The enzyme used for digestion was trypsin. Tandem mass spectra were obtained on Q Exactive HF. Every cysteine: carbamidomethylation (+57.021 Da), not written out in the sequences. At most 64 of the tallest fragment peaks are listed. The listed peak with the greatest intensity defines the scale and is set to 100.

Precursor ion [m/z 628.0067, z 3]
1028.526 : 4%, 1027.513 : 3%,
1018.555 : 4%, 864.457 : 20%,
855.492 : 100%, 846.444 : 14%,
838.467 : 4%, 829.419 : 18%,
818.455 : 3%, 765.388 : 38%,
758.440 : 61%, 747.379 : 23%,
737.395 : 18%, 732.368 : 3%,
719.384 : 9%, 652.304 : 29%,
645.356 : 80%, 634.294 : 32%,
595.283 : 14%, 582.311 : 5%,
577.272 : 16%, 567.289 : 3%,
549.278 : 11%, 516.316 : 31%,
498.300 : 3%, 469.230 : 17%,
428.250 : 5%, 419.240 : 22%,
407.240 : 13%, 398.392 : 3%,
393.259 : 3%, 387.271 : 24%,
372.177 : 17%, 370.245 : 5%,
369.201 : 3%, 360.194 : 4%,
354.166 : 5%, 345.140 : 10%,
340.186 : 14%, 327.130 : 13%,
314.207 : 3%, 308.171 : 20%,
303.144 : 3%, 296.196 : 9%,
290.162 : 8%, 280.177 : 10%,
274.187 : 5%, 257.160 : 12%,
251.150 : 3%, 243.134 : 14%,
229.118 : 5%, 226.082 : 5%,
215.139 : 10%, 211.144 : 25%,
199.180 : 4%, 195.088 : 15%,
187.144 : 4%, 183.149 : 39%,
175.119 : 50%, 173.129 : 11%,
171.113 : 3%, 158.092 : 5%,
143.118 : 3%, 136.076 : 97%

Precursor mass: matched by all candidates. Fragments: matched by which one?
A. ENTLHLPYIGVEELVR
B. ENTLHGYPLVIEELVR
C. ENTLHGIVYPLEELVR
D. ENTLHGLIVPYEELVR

It is C, ENTLHGIVYPLEELVR.

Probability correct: 99%
Labelled peaks:
* 136.076 = imm. Y
* 143.118 = int(GI-CO)
* 158.092 = y1-NH3
* 171.113 = int(GI)
* 175.119 = y1
* 183.149 = int(PL-CO)
* 187.144 = int(TL-CO)
* 195.088 = int(HG)
* 211.144 = int(PL)
* 215.139 = int(TL)
* 226.082 = b2-H2O
* 243.134 = int(LE)
* 251.150 = int(LH)
* 257.160 = y2-NH3
* 274.187 = y2
* 308.171 = int(LHG)
* 327.130 = b3-H2O
* 340.186 = int(PLE)
* 345.140 = b3
* 354.166 = int(LEE-H2O)
* 360.194 = int(VYP)
* 370.245 = y3-NH3
* 372.177 = int(LEE)
* 387.271 = y3
* 407.240 = int(HGIV)
* 419.240 = y7-H2O++
* 428.250 = y7++
* 469.230 = int(PLEE)
* 498.300 = y4-H2O
* 516.316 = y4
* 567.289 = a5
* 577.272 = b5-H2O
* 582.311 = int(PLEEL)
* 595.283 = b5
* 634.294 = b6-H2O
* 645.356 = y5
* 652.304 = b6
* 737.395 = a7
* 747.379 = b7-H2O
* 758.440 = y6
* 765.388 = b7
* 838.467 = y7-NH3
* 846.444 = b8-H2O
* 855.492 = y7
* 864.457 = b8
* 1018.555 = y8
* 1027.513 = b9